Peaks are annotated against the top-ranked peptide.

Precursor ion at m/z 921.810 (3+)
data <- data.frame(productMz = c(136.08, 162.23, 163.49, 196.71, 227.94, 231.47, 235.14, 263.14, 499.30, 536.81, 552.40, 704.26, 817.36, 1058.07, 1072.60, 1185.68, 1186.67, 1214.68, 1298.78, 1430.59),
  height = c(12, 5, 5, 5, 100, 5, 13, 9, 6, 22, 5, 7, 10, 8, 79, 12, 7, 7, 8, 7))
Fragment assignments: imm(Y) (136.08) | a2 (235.14) | b2 (263.14) | y10++ (536.81) | y10 (1072.60) | y11 (1185.68)
Suggested sequence: VYEGSILEADC[+57.0215]DILIPAASEKQLTK (low)

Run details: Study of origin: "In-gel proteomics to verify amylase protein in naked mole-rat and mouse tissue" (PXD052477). Species listed for the study: Mus musculus and Heterocephalus glaber. The study asks how naked mole-rat hearts handle glycogen under anoxia and whether amylase protein is present in naked mole-rat and mouse organs. Heart, liver and brain homogenates from both species were separated by SDS-PAGE, and bands in the expected amylase size ranges were excised and analysed by proteomics to verify amylase. Recorded for this sample: extract: in-gel tryptic digest. Peptides were generated by digestion with trypsin. Setup: Orbitrap Exploris 480, HCD.